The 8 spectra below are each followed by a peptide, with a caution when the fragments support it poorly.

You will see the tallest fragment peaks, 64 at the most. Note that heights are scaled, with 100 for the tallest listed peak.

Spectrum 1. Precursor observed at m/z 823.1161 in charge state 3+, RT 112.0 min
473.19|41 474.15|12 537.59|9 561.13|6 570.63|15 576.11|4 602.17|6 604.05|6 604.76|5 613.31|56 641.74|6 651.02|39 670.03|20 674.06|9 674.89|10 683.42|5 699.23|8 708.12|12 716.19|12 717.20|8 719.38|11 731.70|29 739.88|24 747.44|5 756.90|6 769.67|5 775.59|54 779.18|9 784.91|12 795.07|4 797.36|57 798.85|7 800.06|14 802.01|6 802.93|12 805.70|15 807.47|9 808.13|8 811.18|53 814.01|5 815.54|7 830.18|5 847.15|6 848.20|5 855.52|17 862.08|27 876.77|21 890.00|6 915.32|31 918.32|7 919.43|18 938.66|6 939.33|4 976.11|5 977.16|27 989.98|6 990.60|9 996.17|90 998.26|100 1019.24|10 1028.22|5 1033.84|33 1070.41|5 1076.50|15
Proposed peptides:
1. [TMT6plex]-GSLMEYAILSAIAAMNEPK[TMT6plex], probability 0.90
Chemical formula: C104[13C]8H185N23[15N]2O32S2
Protein's organism: Mus musculus
Labelled peaks:
473.19|41(y2) 474.15|12(y2 isotope) 537.59|9(none) 561.13|6(none) 570.63|15(none) 576.11|4(none) 602.17|6(none) 604.05|6(none) 604.76|5(none) 613.31|56(none) 641.74|6(none) 651.02|39(none) 670.03|20(none) 674.06|9(none) 674.89|10(none) 683.42|5(b11^2) 699.23|8(none) 708.12|12(none) 716.19|12(y4) 717.20|8(y4 isotope) 719.38|11(a5) 731.70|29(none) 739.88|24(b12^2) 747.44|5(b5) 756.90|6(none) 769.67|5(none) 775.59|54(b13^2) 779.18|9(none) 784.91|12(none) 795.07|4(none) 797.36|57(none) 798.85|7(none) 800.06|14(none) 802.01|6(none) 802.93|12(none) 805.70|15(none) 807.47|9(none) 808.13|8(none) 811.18|53(b14^2) 814.01|5(none) 815.54|7(none) 830.18|5(none) 847.15|6(none) 848.20|5(none) 855.52|17(none) 862.08|27(none) 876.77|21(b15^2) 890.00|6(none) 915.32|31(none) 918.32|7(none) 919.43|18(none) 938.66|6(none) 939.33|4(none) 976.11|5(none) 977.16|27(none) 989.98|6(none) 990.60|9(none) 996.17|90(none) 998.26|100(b17^2) 1019.24|10(none) 1028.22|5(none) 1033.84|33(none) 1070.41|5(none) 1076.50|15(b8-H2O)

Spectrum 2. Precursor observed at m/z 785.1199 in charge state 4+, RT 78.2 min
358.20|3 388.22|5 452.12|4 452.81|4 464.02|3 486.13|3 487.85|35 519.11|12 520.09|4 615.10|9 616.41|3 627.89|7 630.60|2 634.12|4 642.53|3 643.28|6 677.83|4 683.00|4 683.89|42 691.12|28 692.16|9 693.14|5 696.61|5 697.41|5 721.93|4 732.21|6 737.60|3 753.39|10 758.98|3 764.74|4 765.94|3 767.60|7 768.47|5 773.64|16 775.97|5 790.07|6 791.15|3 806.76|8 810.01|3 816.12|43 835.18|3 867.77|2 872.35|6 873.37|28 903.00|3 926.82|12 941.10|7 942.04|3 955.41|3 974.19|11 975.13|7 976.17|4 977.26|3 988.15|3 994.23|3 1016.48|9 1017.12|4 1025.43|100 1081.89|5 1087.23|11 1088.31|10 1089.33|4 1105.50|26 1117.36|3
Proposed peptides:
1. [TMT6plex]-QQEC[Carbamidomethyl]QALPAHLC[Carbamidomethyl]GEGWNHVGDAC[Carbamidomethyl]LR selected as M+2, probability 0.95
Chemical formula: C128[13C]4H204N41[15N]O41S3
Protein's organism: Mus musculus
Labelled peaks:
358.20|3(none) 388.22|5(none) 452.12|4(none) 452.81|4(none) 464.02|3(none) 486.13|3(b2) 487.85|35(b6^2) 519.11|12(y4) 520.09|4(y4 isotope) 615.10|9(b3) 616.41|3(none) 627.89|7(none) 630.60|2(none) 634.12|4(y5) 642.53|3(none) 643.28|6(none) 677.83|4(none) 683.00|4(none) 683.89|42(y18^3) 691.12|28(y6) 692.16|9(y6 isotope) 693.14|5(none) 696.61|5(none) 697.41|5(none) 721.93|4(none) 732.21|6(none) 737.60|3(none) 753.39|10(b11^2) 758.98|3(none) 764.74|4(none) 765.94|3(none) 767.60|7(none) 768.47|5(none) 773.64|16(none) 775.97|5(none) 790.07|6(y7) 791.15|3(y7 isotope) 806.76|8(y14-H2O^2) 810.01|3(none) 816.12|43(y14^2) 835.18|3(none) 867.77|2(none) 872.35|6(y15^2) 873.37|28(none) 903.00|3(none) 926.82|12(y24^3 or b14^2) 941.10|7(none) 942.04|3(none) 955.41|3(none) 974.19|11(b6) 975.13|7(b6 isotope) 976.17|4(none) 977.26|3(none) 988.15|3(none) 994.23|3(none) 1016.48|9(none) 1017.12|4(none) 1025.43|100(y18^2) 1081.89|5(none) 1087.23|11(b7) 1088.31|10(b7 isotope) 1089.33|4(none) 1105.50|26(b17^2) 1117.36|3(none)

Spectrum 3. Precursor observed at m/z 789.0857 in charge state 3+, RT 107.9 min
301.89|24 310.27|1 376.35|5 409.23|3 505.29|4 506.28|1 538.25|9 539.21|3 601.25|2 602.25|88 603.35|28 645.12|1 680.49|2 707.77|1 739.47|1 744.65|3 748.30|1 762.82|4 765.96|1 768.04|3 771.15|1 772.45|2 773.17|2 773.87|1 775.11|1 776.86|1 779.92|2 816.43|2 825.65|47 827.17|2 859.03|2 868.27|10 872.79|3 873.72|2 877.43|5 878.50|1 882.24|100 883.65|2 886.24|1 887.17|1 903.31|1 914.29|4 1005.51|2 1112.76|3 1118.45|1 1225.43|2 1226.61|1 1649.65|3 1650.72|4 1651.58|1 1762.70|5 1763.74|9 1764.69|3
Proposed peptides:
1. [TMT6plex]-NLGSAQSSFDLENGLP[Oxidation]GGK[TMT6plex], probability 0.30
Labelled peaks:
301.89|24(y4^2) 310.27|1(none) 376.35|5(y1) 409.23|3(none) 505.29|4(none) 506.28|1(none) 538.25|9(none) 539.21|3(none) 601.25|2(none) 602.25|88(none) 603.35|28(none) 645.12|1(none) 680.49|2(none) 707.77|1(none) 739.47|1(none) 744.65|3(none) 748.30|1(none) 762.82|4(none) 765.96|1(none) 768.04|3(none) 771.15|1(none) 772.45|2(none) 773.17|2(none) 773.87|1(none) 775.11|1(none) 776.86|1(none) 779.92|2(none) 816.43|2(none) 825.65|47(b14^2) 827.17|2(none) 859.03|2(none) 868.27|10(none) 872.79|3(b15-H2O^2) 873.72|2(none) 877.43|5(none) 878.50|1(none) 882.24|100(b15^2) 883.65|2(none) 886.24|1(none) 887.17|1(none) 903.31|1(none) 914.29|4(none) 1005.51|2(none) 1112.76|3(none) 1118.45|1(none) 1225.43|2(none) 1226.61|1(none) 1649.65|3(b14) 1650.72|4(b14 isotope) 1651.58|1(none) 1762.70|5(b15) 1763.74|9(none) 1764.69|3(none)

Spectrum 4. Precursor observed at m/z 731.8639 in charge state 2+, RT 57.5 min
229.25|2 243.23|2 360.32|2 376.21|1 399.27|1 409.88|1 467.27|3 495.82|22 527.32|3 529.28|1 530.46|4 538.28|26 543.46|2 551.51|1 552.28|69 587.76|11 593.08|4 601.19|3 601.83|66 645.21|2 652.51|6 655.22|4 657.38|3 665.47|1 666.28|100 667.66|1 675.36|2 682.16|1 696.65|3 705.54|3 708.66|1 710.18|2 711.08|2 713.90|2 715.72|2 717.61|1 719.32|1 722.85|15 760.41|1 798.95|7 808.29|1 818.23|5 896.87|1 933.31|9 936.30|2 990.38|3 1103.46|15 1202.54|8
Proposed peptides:
1. [TMT6plex]-C[Carbamidomethyl]HQYDGLVEL, probability 0.99
Chemical formula: C61[13C]4H100N15[15N]O20S
Protein's organism: Mus musculus
Labelled peaks:
229.25|2(none) 243.23|2(none) 360.32|2(y3) 376.21|1(none) 399.27|1(none) 409.88|1(none) 467.27|3(b5^2) 495.82|22(b6^2) 527.32|3(b2) 529.28|1(none) 530.46|4(y5) 538.28|26(none) 543.46|2(none) 551.51|1(none) 552.28|69(b7^2) 587.76|11(none) 593.08|4(none) 601.19|3(none) 601.83|66(b8^2) 645.21|2(none) 652.51|6(none) 655.22|4(b3) 657.38|3(none) 665.47|1(none) 666.28|100(b9^2) 667.66|1(none) 675.36|2(none) 682.16|1(none) 696.65|3(none) 705.54|3(none) 708.66|1(none) 710.18|2(none) 711.08|2(none) 713.90|2(none) 715.72|2(none) 717.61|1(none) 719.32|1(none) 722.85|15(parent-H2O^2) 760.41|1(none) 798.95|7(none) 808.29|1(none) 818.23|5(b4) 896.87|1(none) 933.31|9(b5) 936.30|2(none) 990.38|3(b6) 1103.46|15(b7) 1202.54|8(b8)

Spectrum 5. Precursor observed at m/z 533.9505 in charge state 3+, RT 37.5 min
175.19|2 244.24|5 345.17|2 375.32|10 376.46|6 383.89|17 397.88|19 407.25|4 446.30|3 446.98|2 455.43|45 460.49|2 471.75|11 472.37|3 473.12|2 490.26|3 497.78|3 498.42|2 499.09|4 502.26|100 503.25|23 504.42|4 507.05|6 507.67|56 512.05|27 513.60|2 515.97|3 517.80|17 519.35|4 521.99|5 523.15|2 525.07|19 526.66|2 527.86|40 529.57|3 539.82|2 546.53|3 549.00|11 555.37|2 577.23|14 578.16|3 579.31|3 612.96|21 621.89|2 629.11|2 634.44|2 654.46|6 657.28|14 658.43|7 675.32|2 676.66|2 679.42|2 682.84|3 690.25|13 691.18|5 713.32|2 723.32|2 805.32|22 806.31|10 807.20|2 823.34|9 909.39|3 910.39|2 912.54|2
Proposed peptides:
1. [TMT6plex]-TTAPGHDLSDTVR selected as M+1, probability 0.99
Chemical formula: C64[13C]4H112N19[15N]O24
Protein's organism: Mus musculus
Labelled peaks:
175.19|2(none) 244.24|5(none) 345.17|2(none) 375.32|10(y3) 376.46|6(none) 383.89|17(none) 397.88|19(b6^2) 407.25|4(none) 446.30|3(none) 446.98|2(none) 455.43|45(b7^2) 460.49|2(none) 471.75|11(y8^2) 472.37|3(none) 473.12|2(y4-NH3) 490.26|3(y4) 497.78|3(none) 498.42|2(none) 499.09|4(none) 502.26|100(none) 503.25|23(none) 504.42|4(none) 507.05|6(none) 507.67|56(none) 512.05|27(b8^2) 513.60|2(none) 515.97|3(none) 517.80|17(none) 519.35|4(none) 521.99|5(none) 523.15|2(none) 525.07|19(none) 526.66|2(none) 527.86|40(parent-H2O^3) 529.57|3(none) 539.82|2(none) 546.53|3(none) 549.00|11(y10^2) 555.37|2(b9^2) 577.23|14(y5) 578.16|3(y5 isotope) 579.31|3(none) 612.96|21(b10^2) 621.89|2(none) 629.11|2(none) 634.44|2(none) 654.46|6(none) 657.28|14(b5) 658.43|7(b5 isotope) 675.32|2(none) 676.66|2(none) 679.42|2(none) 682.84|3(none) 690.25|13(y6) 691.18|5(y6 isotope) 713.32|2(none) 723.32|2(none) 805.32|22(y7) 806.31|10(y7 isotope) 807.20|2(none) 823.34|9(none) 909.39|3(b7) 910.39|2(b7 isotope) 912.54|2(none)

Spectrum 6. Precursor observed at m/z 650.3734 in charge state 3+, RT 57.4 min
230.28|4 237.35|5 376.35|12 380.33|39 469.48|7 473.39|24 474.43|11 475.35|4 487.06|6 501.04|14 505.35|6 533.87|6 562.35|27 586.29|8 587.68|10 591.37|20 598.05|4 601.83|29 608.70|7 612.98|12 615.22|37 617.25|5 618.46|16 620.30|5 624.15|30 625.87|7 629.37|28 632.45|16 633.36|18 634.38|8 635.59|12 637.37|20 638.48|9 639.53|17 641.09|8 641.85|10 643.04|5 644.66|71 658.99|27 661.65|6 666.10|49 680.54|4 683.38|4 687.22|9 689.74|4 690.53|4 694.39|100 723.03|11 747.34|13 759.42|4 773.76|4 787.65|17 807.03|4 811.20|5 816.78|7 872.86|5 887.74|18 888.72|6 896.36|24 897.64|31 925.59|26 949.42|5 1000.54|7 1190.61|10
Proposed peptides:
1. [TMT6plex]-K[TMT6plex]GDLQW[Oxidation]NAGEK[TMT6plex], probability 0.90
Chemical formula: C78[13C]12H144N19[15N]3O25
Protein's organism: Mus musculus
Labelled peaks:
230.28|4(none) 237.35|5(none) 376.35|12(y1) 380.33|39(b3^2) 469.48|7(none) 473.39|24(none) 474.43|11(none) 475.35|4(none) 487.06|6(none) 501.04|14(b5^2) 505.35|6(y2) 533.87|6(none) 562.35|27(y3) 586.29|8(none) 587.68|10(none) 591.37|20(none) 598.05|4(none) 601.83|29(b6^2) 608.70|7(none) 612.98|12(none) 615.22|37(none) 617.25|5(none) 618.46|16(none) 620.30|5(none) 624.15|30(none) 625.87|7(none) 629.37|28(none) 632.45|16(none) 633.36|18(y4) 634.38|8(y4 isotope) 635.59|12(none) 637.37|20(none) 638.48|9(none) 639.53|17(none) 641.09|8(none) 641.85|10(none) 643.04|5(none) 644.66|71(none) 658.99|27(b7^2) 661.65|6(none) 666.10|49(none) 680.54|4(none) 683.38|4(none) 687.22|9(none) 689.74|4(none) 690.53|4(none) 694.39|100(b8^2) 723.03|11(b9^2) 747.34|13(y5) 759.42|4(b3) 773.76|4(none) 787.65|17(b10^2) 807.03|4(none) 811.20|5(none) 816.78|7(none) 872.86|5(none) 887.74|18(none) 888.72|6(none) 896.36|24(none) 897.64|31(none) 925.59|26(none) 949.42|5(y6) 1000.54|7(b5) 1190.61|10(y8)

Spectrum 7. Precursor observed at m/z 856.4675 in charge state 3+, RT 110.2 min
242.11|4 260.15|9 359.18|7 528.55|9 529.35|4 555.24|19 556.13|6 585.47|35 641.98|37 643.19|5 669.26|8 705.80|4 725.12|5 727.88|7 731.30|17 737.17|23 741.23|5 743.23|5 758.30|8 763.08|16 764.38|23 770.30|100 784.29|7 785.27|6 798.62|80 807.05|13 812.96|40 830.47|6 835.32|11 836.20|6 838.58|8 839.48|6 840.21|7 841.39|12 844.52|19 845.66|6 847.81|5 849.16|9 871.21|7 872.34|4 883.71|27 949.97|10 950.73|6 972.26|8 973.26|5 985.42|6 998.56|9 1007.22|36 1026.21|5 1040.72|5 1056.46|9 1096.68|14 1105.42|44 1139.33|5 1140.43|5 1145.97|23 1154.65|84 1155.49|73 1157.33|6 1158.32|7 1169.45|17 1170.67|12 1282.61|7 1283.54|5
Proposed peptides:
1. [TMT6plex]-AQNVTLEAILQNATSDNPVVQL, probability 0.90
Chemical formula: C108[13C]4H188N29[15N]O38
Protein's organism: Mus musculus
Labelled peaks:
242.11|4(none) 260.15|9(y2) 359.18|7(y3) 528.55|9(none) 529.35|4(none) 555.24|19(y5) 556.13|6(y5 isotope) 585.47|35(b9^2) 641.98|37(b10^2 or b4) 643.19|5(none) 669.26|8(y6) 705.80|4(b11^2) 725.12|5(none) 727.88|7(none) 731.30|17(none) 737.17|23(none) 741.23|5(none) 743.23|5(b5) 758.30|8(none) 763.08|16(b12^2) 764.38|23(none) 770.30|100(none) 784.29|7(y7) 785.27|6(none) 798.62|80(b13^2) 807.05|13(none) 812.96|40(none) 830.47|6(none) 835.32|11(none) 836.20|6(none) 838.58|8(none) 839.48|6(none) 840.21|7(none) 841.39|12(none) 844.52|19(none) 845.66|6(none) 847.81|5(none) 849.16|9(b14^2) 871.21|7(y8) 872.34|4(y8 isotope) 883.71|27(none) 949.97|10(b16^2) 950.73|6(none) 972.26|8(y9) 973.26|5(y9 isotope) 985.42|6(b7) 998.56|9(none) 1007.22|36(b17^2) 1026.21|5(none) 1040.72|5(none) 1056.46|9(b8) 1096.68|14(none) 1105.42|44(b19^2) 1139.33|5(none) 1140.43|5(y11-NH3) 1145.97|23(b20-H2O^2 or b20-NH3^2) 1154.65|84(b20^2) 1155.49|73(none) 1157.33|6(y11) 1158.32|7(none) 1169.45|17(b9) 1170.67|12(none) 1282.61|7(b10) 1283.54|5(b10 isotope)

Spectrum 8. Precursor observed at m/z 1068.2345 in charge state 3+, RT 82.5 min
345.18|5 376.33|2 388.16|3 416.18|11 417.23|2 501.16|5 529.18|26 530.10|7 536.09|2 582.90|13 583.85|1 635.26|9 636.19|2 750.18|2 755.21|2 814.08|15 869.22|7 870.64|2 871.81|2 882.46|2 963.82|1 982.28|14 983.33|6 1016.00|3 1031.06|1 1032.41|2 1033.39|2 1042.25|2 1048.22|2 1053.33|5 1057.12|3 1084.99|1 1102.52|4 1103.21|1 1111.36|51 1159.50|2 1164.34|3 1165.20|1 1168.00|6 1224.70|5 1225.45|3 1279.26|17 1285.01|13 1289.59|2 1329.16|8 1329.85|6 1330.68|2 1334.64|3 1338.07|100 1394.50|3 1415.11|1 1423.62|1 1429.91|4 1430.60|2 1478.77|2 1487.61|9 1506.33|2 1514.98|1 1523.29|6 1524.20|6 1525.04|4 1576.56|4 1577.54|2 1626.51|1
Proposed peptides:
1. [TMT6plex]-DAIPENLPPLTADFAEDK[TMT6plex]D[Carbamidomethyl]VC[Carbamidomethyl]K[TMT6plex], probability 0.60
2. [TMT6plex]-DAIPENLPPLTADFAED[Carbamidomethyl]K[TMT6plex]DVC[Carbamidomethyl]K[TMT6plex], probability 0.10
3. [TMT6plex]-DAIPENLPPLTADFAE[Carbamidomethyl]DK[TMT6plex]DVC[Carbamidomethyl]K[TMT6plex], probability 0.05
The site of the modification is ambiguous.
Labelled peaks (top candidate):
345.18|5(b1) 376.33|2(none) 388.16|3(a2) 416.18|11(b2) 417.23|2(b2 isotope) 501.16|5(a3) 529.18|26(b3) 530.10|7(b3 isotope) 536.09|2(y2) 582.90|13(y5^2) 583.85|1(none) 635.26|9(y3) 636.19|2(y3 isotope) 750.18|2(none) 755.21|2(none) 814.08|15(y9^2) 869.22|7(b6) 870.64|2(none) 871.81|2(none) 882.46|2(none) 963.82|1(none) 982.28|14(b7) 983.33|6(b7 isotope) 1016.00|3(none) 1031.06|1(none) 1032.41|2(none) 1033.39|2(none) 1042.25|2(none) 1048.22|2(none) 1053.33|5(none) 1057.12|3(none) 1084.99|1(none) 1102.52|4(none) 1103.21|1(none) 1111.36|51(y15^2) 1159.50|2(none) 1164.34|3(y5) 1165.20|1(y5 isotope) 1168.00|6(none) 1224.70|5(y17^2) 1225.45|3(none) 1279.26|17(y6) 1285.01|13(b19^2) 1289.59|2(b10) 1329.16|8(none) 1329.85|6(none) 1330.68|2(none) 1334.64|3(none) 1338.07|100(y19^2) 1394.50|3(none) 1415.11|1(none) 1423.62|1(none) 1429.91|4(y21^2) 1430.60|2(none) 1478.77|2(none) 1487.61|9(none) 1506.33|2(none) 1514.98|1(none) 1523.29|6(none) 1524.20|6(none) 1525.04|4(none) 1576.56|4(b13) 1577.54|2(b13 isotope) 1626.51|1(none)

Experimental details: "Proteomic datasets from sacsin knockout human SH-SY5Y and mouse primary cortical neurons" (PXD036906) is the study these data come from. The sample originates from Mus musculus. Protease used: trypsin. Fragmentation type: CID. Low-resolution MS/MS; allow 0.5 m/z on fragment masses.